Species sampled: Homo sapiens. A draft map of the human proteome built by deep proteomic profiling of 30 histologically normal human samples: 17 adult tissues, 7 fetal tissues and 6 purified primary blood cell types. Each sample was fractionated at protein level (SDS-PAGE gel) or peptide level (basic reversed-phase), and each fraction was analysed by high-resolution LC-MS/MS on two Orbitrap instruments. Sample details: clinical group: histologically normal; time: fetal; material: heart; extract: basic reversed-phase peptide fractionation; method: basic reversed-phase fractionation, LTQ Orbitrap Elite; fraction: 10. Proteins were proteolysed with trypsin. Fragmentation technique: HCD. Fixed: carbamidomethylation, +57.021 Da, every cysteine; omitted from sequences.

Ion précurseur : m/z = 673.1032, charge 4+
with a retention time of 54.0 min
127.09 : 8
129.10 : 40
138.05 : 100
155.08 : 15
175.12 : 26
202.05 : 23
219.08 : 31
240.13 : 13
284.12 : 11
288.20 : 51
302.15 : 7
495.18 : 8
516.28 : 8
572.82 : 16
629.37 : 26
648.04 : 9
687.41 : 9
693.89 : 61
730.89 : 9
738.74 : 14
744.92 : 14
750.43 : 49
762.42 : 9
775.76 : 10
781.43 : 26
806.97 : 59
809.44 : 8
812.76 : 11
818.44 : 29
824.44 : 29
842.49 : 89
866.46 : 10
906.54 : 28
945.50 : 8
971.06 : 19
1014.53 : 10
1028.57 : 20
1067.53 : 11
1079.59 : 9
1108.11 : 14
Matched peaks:
ion	m/z
y1	175.12
y2	288.20
y9^2	516.28
y10^2	572.82
y11^2	629.37
y12^2	693.89
y13^2	750.43
y14^2	806.97
y15^2	842.49
y16^2	906.54
y17^2	971.06
y18^2	1028.57
y20^3	738.74
y21^3	762.42
y22^3	781.43
y23^3	824.44
b2	219.08
y9-NH3	1014.53
b2-CH4SO	155.08
b3-CH4SO	284.12
Assignment: AM[Oxidation]EGAGTDEKALIEILATRTNAEIR
ID confidence: 0.99
Other possibilities: none close
Modified residues: oxidation on M2
Error: +3.1 ppm
Bond coverage: 16 of 24
Organism: Homo sapiens
Neutral mass: 2688.384 Da
Residues whose order the peaks leave open: A1-M2, G6-T7, A17-E23